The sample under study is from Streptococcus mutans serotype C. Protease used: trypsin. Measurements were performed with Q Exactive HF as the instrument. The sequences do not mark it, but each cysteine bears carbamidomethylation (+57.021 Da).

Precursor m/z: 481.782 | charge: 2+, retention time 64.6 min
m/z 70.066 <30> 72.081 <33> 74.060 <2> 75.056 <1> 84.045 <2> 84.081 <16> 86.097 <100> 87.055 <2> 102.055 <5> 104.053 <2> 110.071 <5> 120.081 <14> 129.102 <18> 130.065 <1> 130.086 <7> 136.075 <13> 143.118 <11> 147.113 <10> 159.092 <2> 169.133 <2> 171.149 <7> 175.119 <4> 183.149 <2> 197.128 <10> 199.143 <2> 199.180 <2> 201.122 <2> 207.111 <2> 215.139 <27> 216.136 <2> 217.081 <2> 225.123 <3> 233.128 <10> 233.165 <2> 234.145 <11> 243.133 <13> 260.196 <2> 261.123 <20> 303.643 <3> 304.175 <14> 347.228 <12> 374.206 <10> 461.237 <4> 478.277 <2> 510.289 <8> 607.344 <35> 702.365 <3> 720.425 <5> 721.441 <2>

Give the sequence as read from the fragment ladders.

From precursor m/z 481.782 and charge 2+, the neutral mass comes to 961.549 Da.

y ladder, starting at 19.018 for water plus a proton, read from the C-terminus:
y1 147.113: +128.095 = K
y2 234.145: +87.032 = S
y3 347.228: +113.083 = L/I
y4 510.289: +163.061 = Y
y5 607.344: +97.055 = P
y6 720.425: +113.081 = L/I
Last y ion to MH+: 242.13 = possibly E + L/I, or K + N

Reading, N- to C-terminus: [242.13]LPYLSK (unresolved stretches are given as masses). L = Leu or Ile.

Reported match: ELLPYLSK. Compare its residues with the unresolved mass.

EL accounts for the 242.13 gap (calc. 242.127).
Its calculated mass is 961.548 Da, and the precursor gives 961.549.

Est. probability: 0.99
Identified fragments:
mz,ion
86.097,imm L/I
607.344,y5
70.066,imm P
215.139,a2
261.123,internal PY
129.102,y1-18
84.081,imm K-17
304.175,y5^2
136.075,imm Y
243.133,b2
347.228,y3
234.145,y2
374.206,internal LPY
147.113,y1
233.128,internal PY-28
510.289,y4
130.086,y1-17
102.055,a1
720.425,y6
461.237,internal PYLS
225.123,b2-18
84.045,imm E-18
216.136,y2-18
201.122,internal LS